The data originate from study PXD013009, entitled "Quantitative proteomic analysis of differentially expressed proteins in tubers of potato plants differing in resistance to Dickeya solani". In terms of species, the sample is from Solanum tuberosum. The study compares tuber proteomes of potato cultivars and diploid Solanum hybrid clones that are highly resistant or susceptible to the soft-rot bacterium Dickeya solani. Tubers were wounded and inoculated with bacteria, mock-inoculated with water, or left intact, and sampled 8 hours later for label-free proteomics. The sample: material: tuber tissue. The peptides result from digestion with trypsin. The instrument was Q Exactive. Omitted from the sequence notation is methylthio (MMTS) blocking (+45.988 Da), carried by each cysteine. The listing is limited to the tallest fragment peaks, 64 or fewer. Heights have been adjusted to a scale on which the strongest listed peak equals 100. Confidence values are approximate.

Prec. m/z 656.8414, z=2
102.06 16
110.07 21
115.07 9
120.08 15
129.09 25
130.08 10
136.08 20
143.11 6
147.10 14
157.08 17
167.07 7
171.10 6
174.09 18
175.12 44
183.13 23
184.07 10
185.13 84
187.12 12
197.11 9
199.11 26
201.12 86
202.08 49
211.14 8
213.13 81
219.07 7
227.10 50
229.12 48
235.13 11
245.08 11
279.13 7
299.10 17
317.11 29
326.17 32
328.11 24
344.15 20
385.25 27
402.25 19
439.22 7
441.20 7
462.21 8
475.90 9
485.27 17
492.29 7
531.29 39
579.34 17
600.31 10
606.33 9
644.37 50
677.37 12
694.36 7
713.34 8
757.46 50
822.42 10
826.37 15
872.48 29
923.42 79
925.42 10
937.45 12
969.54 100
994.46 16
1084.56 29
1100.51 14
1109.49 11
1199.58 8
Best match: VEDPDLLENIR (0.99)
Modified residues: none; Elemental formula: C56H93N15O21; Calculated mass: 1311.6670 Da; Precursor error: +0.9 ppm; Intensity explained: 39%; Bonds covered: 8 of 10; Neutral mass: 1311.668 Da; Order not fixed by the main ion series: V1-E2, N9-I10
Peak assignments: 175.12 = y1, 201.12 = a2, 229.12 = b2, 326.17 = int(PDL), 328.11 = int(DPD), 344.15 = b3, 402.25 = y3, 441.20 = b4, 485.27 = y8++, 531.29 = y4, 644.37 = y5, 757.46 = y6, 872.48 = y7, 969.54 = y8, 1084.56 = y9